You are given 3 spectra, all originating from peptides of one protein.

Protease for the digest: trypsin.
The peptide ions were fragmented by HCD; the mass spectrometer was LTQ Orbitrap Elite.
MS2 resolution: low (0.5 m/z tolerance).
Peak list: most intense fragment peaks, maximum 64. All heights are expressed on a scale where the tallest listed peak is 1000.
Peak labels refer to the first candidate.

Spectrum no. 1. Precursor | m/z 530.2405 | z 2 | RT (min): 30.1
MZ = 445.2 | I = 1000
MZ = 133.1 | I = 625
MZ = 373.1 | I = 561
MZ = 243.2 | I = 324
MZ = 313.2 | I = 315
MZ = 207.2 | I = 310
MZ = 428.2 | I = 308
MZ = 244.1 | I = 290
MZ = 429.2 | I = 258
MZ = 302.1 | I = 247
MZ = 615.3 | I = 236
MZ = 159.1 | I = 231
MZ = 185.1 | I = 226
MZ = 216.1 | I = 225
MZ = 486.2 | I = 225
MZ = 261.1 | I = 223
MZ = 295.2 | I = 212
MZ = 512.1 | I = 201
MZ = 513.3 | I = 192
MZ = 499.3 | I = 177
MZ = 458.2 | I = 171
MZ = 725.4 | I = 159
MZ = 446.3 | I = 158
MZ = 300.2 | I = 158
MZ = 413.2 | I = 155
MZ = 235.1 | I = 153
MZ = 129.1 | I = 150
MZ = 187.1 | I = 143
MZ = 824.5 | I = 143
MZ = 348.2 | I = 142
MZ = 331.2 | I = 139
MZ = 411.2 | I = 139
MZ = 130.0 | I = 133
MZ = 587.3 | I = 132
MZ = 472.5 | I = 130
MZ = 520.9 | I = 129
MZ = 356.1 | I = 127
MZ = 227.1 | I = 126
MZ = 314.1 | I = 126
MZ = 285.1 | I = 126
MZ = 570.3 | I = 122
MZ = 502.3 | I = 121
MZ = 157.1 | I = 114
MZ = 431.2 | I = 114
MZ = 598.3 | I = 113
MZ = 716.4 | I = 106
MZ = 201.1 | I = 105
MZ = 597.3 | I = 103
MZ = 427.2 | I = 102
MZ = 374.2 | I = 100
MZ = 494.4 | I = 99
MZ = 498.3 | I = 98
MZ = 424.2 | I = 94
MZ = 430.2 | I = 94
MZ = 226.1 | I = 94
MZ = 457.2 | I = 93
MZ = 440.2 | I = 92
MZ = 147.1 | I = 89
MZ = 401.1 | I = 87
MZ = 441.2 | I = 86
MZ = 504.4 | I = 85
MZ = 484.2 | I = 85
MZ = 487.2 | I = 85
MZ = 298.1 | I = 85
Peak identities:
133.1 y1
243.2 y2-H2O
261.1 y2
302.1 b2
331.2 y3-NH3
348.2 y3
373.1 b3
374.2 b3 iso1
427.2 y4-H2O
445.2 y4
446.3 y4 iso1
486.2 b4
487.2 b4 iso1
597.3 b5-H2O
615.3 b5
Best hit: WDALEPSQN (almost certain)

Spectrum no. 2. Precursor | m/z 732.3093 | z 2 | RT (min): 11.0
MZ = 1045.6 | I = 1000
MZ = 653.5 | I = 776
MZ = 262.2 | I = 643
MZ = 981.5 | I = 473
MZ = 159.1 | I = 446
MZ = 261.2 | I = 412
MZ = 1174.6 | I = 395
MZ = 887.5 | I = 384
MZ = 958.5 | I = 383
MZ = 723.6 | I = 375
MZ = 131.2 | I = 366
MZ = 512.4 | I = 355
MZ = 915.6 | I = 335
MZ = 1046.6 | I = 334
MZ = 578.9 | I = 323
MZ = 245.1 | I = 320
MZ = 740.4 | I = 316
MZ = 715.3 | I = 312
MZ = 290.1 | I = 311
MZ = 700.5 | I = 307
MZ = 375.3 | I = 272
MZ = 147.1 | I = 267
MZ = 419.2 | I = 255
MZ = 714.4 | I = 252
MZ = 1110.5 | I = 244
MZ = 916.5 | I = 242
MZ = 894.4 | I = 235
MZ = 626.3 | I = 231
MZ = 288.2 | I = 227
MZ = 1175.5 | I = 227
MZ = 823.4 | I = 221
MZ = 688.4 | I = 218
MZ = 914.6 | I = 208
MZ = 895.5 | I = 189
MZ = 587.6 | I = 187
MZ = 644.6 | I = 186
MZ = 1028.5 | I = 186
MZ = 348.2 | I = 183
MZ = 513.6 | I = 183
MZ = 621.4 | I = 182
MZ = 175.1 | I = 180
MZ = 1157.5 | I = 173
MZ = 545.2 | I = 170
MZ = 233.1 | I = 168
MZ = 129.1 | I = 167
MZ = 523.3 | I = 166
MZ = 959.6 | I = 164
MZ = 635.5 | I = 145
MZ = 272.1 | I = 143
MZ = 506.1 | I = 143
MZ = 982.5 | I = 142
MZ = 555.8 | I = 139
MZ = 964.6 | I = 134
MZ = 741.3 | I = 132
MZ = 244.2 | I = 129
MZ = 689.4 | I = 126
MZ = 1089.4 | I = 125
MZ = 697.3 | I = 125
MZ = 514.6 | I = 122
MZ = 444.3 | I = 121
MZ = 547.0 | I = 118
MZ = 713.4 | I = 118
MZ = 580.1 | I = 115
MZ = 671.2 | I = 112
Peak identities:
129.1 y1-H2O
131.2 a2
147.1 y1
159.1 b2
244.2 y2-H2O
245.1 y2-NH3
262.2 y2 or a3
272.1 b3-H2O
290.1 b3
375.3 y3
419.2 b4
444.3 y7++
506.1 b5
512.4 y4
523.3 y9++
626.3 y5
653.5 y11++
723.6 prec-H2O++
740.4 y6
741.3 y6 iso1
887.5 y7
958.5 y8
959.6 y8 iso1
1028.5 y9-NH3
1045.6 y9
1046.6 y9 iso1
1089.4 b10
1157.5 y10-NH3
1174.6 y10
1175.5 y10 iso1
Best hit: SAMESAM(ox)NNHIDK (highly likely)

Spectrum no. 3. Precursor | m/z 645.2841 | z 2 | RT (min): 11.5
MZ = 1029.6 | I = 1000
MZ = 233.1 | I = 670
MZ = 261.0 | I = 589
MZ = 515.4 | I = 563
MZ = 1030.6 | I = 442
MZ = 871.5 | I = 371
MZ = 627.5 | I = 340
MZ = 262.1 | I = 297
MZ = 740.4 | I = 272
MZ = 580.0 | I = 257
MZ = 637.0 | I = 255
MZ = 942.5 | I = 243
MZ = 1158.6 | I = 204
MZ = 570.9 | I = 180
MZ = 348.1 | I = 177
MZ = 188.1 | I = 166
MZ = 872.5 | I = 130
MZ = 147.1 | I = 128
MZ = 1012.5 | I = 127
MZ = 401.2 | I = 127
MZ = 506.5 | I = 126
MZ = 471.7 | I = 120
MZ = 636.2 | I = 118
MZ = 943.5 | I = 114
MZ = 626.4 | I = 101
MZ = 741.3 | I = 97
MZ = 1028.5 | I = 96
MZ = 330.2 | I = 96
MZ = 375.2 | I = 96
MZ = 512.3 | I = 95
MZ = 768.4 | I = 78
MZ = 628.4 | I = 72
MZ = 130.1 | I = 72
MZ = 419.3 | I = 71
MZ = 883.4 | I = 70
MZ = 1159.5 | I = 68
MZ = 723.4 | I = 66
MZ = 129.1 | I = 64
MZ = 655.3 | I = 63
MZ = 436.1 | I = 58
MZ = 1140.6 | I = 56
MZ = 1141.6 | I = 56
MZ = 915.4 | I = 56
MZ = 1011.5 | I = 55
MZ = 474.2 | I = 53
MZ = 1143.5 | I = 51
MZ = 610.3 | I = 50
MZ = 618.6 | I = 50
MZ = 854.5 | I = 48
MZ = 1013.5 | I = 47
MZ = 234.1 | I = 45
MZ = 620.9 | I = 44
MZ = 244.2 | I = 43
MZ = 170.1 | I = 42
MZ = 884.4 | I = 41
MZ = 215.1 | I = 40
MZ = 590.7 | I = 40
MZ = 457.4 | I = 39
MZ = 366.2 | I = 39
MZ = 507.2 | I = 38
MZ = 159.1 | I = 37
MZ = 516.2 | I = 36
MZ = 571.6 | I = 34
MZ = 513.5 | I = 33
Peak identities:
129.1 y1-H2O
130.1 y1-NH3
147.1 y1
233.1 a2
244.2 y2-H2O
261.0 b2
330.2 b3-H2O
348.1 b3
375.2 y3
401.2 b4-H2O
419.3 b4
471.7 y8++
506.5 y9-H2O++ or b9-NH3++
512.3 y4
515.4 y9++
570.9 y10-H2O++
580.0 y10++
626.4 y5
723.4 y6-NH3
740.4 y6
741.3 y6 iso1
854.5 y7-NH3
871.5 y7
872.5 y7 iso1
915.4 b8
942.5 y8
943.5 y8 iso1
1012.5 y9-NH3
1013.5 y9-NH3 iso1
1028.5 b9
1029.6 y9
1030.6 y9 iso1
1140.6 y10-H2O
1143.5 b10
1158.6 y10
1159.5 y10 iso1
Best hit: MESAMNNHIDK (almost certain)

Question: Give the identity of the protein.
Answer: Beta-xylanase (xyn10A, Q0PRN5, Ruminiclostridium cellulolyticum).

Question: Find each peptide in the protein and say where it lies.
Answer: WDALEPSQN (80-88), SAMESAMNNHIDK (130-142), MESAMNNHIDK (132-142).

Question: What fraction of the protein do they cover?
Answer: 5% of the sequence (22 out of 423 residues).